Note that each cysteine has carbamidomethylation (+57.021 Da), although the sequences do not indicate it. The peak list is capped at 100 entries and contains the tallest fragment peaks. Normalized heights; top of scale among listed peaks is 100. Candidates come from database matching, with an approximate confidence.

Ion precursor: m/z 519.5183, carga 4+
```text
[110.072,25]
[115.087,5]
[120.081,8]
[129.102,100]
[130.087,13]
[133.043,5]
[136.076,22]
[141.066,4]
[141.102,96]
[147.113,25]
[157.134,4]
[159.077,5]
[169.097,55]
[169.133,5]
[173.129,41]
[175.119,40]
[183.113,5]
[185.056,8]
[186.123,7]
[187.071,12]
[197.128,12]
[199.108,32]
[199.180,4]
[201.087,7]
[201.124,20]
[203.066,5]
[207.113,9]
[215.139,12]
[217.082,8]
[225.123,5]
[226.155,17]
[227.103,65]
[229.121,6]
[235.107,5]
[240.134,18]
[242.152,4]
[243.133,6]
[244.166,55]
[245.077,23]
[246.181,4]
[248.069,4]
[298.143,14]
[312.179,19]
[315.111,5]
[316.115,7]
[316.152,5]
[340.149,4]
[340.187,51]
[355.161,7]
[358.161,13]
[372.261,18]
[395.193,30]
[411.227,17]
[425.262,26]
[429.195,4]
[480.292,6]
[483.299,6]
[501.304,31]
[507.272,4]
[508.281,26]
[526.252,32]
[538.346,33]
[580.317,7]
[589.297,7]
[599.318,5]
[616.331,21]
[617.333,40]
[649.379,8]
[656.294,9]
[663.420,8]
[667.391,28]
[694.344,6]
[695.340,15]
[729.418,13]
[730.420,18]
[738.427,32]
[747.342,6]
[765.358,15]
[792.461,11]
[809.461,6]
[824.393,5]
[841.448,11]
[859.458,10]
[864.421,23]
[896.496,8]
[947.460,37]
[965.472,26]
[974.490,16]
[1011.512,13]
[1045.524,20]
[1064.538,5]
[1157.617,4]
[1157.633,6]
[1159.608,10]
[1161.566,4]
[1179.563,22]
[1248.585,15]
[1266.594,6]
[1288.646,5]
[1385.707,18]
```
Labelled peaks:
y(1) +R	175.119
y(2) +H	312.179
y(3) +I	425.262
y(4) +L	538.346
y(5) +E	667.391
y(6) +A	738.427
y(7) +A	809.461
y(8) +S	896.496
b(2) +PA	169.097
b(8)	765.358
b(9) +V	864.421
b(10) +T	965.472
b(11) +V	1064.538
b(12) +D	1179.563
b(13) +S	1266.594
y(5)-H2O	649.379
b(8)-H2O	747.342
b(10)-H2O	947.460
b(13)-H2O	1248.585
a(2)	141.102
int TVD	316.152
immonium H	110.072
Suggested sequence: PAGATHTEVTVDSAAELIHR (confidence 98%)
PTMs: none
Chemical formula: C88H143N27O31
Order not fixed by the main ion series: P1-A2, G3-E8

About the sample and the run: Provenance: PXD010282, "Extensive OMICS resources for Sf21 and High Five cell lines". Species listed for the study: Spodoptera frugiperda and Trichoplusia ni. Conditions of this sample: strain: Sf21; material: cells; extract: tryptic peptides, high pH reversed-phase prefractionated; method: MaxQuant Andromeda peak list, HCD FTMS. Enzyme used for proteolysis: trypsin. Processing: isotope clusters collapsed and converted to charge 1; other peaks left as measured.